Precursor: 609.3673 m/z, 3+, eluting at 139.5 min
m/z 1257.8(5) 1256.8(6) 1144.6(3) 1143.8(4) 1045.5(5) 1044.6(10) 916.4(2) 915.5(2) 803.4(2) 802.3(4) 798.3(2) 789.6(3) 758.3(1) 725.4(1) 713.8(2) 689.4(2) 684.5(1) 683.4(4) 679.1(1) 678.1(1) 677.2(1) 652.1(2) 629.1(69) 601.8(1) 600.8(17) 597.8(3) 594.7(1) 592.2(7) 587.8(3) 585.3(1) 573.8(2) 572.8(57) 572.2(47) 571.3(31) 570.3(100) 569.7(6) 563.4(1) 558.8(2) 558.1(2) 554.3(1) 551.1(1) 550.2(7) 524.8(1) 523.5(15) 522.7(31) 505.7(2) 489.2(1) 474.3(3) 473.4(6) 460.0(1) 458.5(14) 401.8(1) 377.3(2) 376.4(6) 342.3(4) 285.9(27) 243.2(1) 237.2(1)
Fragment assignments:
ion	m/z
y(3)^2+	285.9
y(4)^2+	342.3
y(1)	376.4
y(1) iso1	377.3
b(6)^2+	458.5
y(2)	473.4
b(7)^2+	522.7
y(8)^2+	569.7
y(3)	570.3
y(3) iso1	571.3
b(8)^2+	572.8
b(9)^2+	629.1
y(4)	683.4
y(4) iso1	684.5
b(4)	689.4
b(5)	802.3
b(5) iso1	803.4
b(6)	915.5
b(7)	1044.6
b(7) iso1	1045.5
b(8)	1143.8
b(8) iso1	1144.6
b(9)	1256.8
b(9) iso1	1257.8
First choice: [+229.1629]-LAC[+57.0215]DLIEVLPPK[+229.1629]
Assignment confidence: 99%
Formula: C78[13C]8H146N16[15N]2O22S
Calculated monoisotopic mass: 1825.0789 Da
Precursor neutral mass: 1825.080 Da
Order taken from the database: L1-D4

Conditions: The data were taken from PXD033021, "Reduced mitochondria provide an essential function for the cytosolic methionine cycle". The biological source of the sample is Paratrimastix pyriformis. Sample details: material: cells; tmt channels: differential centrifugation subcellular fractions (LOPIT). Enzyme used for proteolysis: trypsin. MS2 spectra: CID, acquired on Orbitrap Fusion. The fragment scans are low resolution (about ±0.5 m/z).